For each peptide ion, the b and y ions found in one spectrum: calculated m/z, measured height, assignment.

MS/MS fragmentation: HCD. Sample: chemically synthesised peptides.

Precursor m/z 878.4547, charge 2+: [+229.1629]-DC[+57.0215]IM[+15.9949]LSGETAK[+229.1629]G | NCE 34
345.197 <100.0> [b1+]
433.297 <54.5> [y2+]
504.334 <45.5> [y3+]
505.228 <100.0> [b2+]
605.382 <54.5> [y4+]
618.312 <72.7> [b3+]
734.425 <9.1> [y5+]
765.347 <27.3> [b4+]
791.446 <54.5> [y6+]
840.939 <18.2> [b11++]
991.562 <36.4> [y8+]

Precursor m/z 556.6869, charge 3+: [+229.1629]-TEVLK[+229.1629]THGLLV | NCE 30
231.170 <35.7> [y2+]
460.260 <7.1> [b2+]
515.339 <64.3> [b5++]
538.335 <7.1> [y5+]
559.329 <7.1> [b3+]
565.863 <100.0> [b6++]
634.392 <50.0> [b7++]
662.903 <42.9> [b8++]
719.445 <35.7> [b9++]

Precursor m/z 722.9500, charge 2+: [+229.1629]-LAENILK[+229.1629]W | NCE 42
205.097 <5.0> [y1+]
343.254 <50.0> [b1+]
414.291 <36.0> [b2+]
543.334 <49.0> [b3+]
562.355 <41.0> [y2+]
620.905 <10.0> [b7++]
657.377 <100.0> [b4+]
675.439 <28.0> [y3+]
770.461 <51.0> [b5+]
788.523 <8.0> [y4+]
883.545 <29.0> [b6+]
902.566 <12.0> [y5+]
1031.609 <7.0> [y6+]
1102.646 <18.0> [y7+]